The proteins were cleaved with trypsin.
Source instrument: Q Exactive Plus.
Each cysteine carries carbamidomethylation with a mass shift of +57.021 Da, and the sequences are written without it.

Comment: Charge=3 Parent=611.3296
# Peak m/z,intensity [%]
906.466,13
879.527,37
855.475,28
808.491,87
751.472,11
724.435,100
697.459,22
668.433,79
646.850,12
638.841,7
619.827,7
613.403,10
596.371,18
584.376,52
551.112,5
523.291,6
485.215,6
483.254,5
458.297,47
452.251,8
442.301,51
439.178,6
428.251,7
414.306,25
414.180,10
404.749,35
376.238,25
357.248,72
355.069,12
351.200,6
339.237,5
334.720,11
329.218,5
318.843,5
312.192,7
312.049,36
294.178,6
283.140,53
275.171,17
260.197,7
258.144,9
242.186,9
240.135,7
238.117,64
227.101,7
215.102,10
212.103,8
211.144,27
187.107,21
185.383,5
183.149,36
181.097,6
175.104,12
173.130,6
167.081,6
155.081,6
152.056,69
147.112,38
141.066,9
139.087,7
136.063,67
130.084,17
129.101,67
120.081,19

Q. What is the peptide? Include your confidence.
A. KISLPGQMAGT[Phospho]PITPLK
Estimated confidence: near certain, 99%

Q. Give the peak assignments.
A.
y1+: 147.11
y2+: 260.20
y3+: 357.25
y4+: 458.30
y6+: 668.43
y6++: 334.72
y8+: 906.47
b2+: 242.19
b3+: 329.22
b4+: 442.30
b6+: 596.37
b7+: 724.44
b8+: 855.48
y1-H2O+: 129.10
y1-NH3+: 130.08
y3-H2O+: 339.24
y7-H3PO4+: 751.47
y7-H3PO4++: 376.24
y8-H3PO4+: 808.49
y8-H3PO4++: 404.75
y9-H3PO4+: 879.53
y13-H3PO4++: 646.85
b3-NH3+: 312.19
a4+: 414.31
internal-PG: 155.08
internal-LP-CO: 183.15
internal-LP: 211.14
internal-PGQ: 283.14
internal-PGQM: 414.18
internal-PGQMA: 485.22

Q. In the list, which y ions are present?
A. y1, y2, y3, y4, y6 and y8.